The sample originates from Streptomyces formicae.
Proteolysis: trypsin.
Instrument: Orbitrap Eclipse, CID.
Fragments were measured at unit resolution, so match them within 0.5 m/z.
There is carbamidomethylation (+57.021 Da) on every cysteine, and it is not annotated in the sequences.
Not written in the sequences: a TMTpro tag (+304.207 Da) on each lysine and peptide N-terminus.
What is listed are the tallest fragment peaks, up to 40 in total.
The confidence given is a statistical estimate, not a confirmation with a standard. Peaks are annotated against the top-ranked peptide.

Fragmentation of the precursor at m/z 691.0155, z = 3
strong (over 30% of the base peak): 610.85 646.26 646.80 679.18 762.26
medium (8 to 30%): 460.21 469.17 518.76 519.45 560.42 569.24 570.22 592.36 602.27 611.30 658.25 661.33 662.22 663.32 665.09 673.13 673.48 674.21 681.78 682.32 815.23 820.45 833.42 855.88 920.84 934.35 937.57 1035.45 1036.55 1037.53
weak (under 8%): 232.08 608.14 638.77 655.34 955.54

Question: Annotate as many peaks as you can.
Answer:
646.26: b10-H2O 2+
610.85: b9-H2O 2+
762.26: y7
569.24: b8 2+
1035.45: y10
833.42: y8
937.57: b6
920.84: b15 2+
934.35: y9
560.42: b8-H2O 2+
855.88: b14 2+ or y16 2+
820.45: b13 2+ or b5-H2O
661.33: y6
232.08: y2
608.14: y12-H2O 2+
655.34: b10 2+

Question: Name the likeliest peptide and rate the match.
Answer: GM(ox)DITVVTTATNDAEGR [secure, 99%]